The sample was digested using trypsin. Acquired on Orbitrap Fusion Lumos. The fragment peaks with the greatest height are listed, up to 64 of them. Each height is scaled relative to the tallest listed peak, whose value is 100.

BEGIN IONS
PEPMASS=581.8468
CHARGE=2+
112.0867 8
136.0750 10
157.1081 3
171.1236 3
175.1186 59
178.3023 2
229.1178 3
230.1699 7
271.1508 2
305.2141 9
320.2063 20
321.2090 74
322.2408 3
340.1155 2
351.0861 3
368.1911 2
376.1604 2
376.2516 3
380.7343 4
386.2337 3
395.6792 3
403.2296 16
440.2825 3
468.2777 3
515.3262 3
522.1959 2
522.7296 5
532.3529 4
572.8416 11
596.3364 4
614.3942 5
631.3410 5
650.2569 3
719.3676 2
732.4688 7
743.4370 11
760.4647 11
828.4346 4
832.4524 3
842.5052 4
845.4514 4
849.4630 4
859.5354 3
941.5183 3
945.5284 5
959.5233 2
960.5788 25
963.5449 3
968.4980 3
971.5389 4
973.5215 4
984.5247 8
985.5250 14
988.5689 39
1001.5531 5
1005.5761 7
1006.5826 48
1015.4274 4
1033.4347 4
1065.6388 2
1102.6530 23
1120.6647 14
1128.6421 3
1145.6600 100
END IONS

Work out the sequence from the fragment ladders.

The neutral mass of the precursor (m/z 581.8468, 2+) is 1161.679 Da.

y series, reading in from the C-terminus, initial value water plus a proton (19.018):
y1 175.1186: +156.1008 = R
y3 403.2296: +228.1110 = possibly D + L/I, or E + V, or M + P (order not shown)
y5 631.3410: +228.1114 = possibly D + L/I, or E + V, or M + P (order not shown)
Subtract the last y ion from the whole peptide (MH+): 531.35 = possibly A + R, or L/I + N, or Q + V, after taking off the terminal +304.21 (order not shown)

Here is the b series, read from the N-terminus and starting from a proton (1.007):
b1 376.2516: +375.2443 = A with the terminal +304.21
b2 532.3529: +156.1013 = R
b4 760.4647: +228.1118 = possibly D + L/I, or E + V, or M + P (order not shown)
b5 859.5354: +99.0707 = V
b6 988.5689: +129.0335 = E
Step from the final b ion to the whole peptide (MH+ - H2O): 156.11 = R

Sequence with mass gaps: [TMTpro]-AR[gap 228.1118]VER.

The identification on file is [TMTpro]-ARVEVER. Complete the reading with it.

VE weighs 228.111, for the gap of 228.1118.
Its calculated mass is 1161.679 Da, and the precursor gives 1161.679.

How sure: fairly confident
Marked peaks: immonium R-NH3 (112.0867) | y1-H2O (157.1081) | y1 (175.1186) | tag ion (305.2141) | b1 (376.2516) | b4^2+ (380.7343) | y3 (403.2296) | b2-NH3 (515.3262) | b2 (532.3529) | prec-H2O^2+ (572.8416) | b3-NH3 (614.3942) | y5 (631.3410) | a4 (732.4688) | b4-NH3 (743.4370) | b4 (760.4647) | b5-NH3 (842.5052) | b5 (859.5354) | a6 (960.5788) | b6 (988.5689)